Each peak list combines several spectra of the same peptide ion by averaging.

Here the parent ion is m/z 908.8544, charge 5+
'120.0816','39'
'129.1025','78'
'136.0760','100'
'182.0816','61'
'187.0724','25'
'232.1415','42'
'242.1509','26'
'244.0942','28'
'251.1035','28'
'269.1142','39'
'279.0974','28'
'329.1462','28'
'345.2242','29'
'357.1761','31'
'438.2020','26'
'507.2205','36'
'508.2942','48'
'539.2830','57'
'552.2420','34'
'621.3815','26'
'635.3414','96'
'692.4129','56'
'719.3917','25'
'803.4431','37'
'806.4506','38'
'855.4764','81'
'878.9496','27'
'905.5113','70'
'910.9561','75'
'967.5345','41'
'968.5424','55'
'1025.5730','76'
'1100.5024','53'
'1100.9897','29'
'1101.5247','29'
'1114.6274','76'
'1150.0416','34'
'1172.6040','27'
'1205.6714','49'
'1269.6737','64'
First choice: AGPTWTPTAKM[Oxidation]HAEYRAAGEPLPAVVPAGPDN[Deamidated]PM[Oxidation]GLYALYIGR 60%; none of these 40%
Identified fragments:
* 136.0760 = immonium Y
* 232.1415 = y2+
* 329.1462 = internal AAGE
* 345.2242 = y3+
* 438.2020 = internal PAGPD
* 508.2942 = y4+
* 621.3815 = y5+
* 635.3414 = y11++
* 692.4129 = y6+
* 855.4764 = y7+
* 968.5424 = y8+
* 1025.5730 = y9+
* 1172.6040 = y10+
* 1205.6714 = y11-CH4SO+
* 1269.6737 = y11+

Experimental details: Source species: Escherichia coli. Fragmentation | HCD.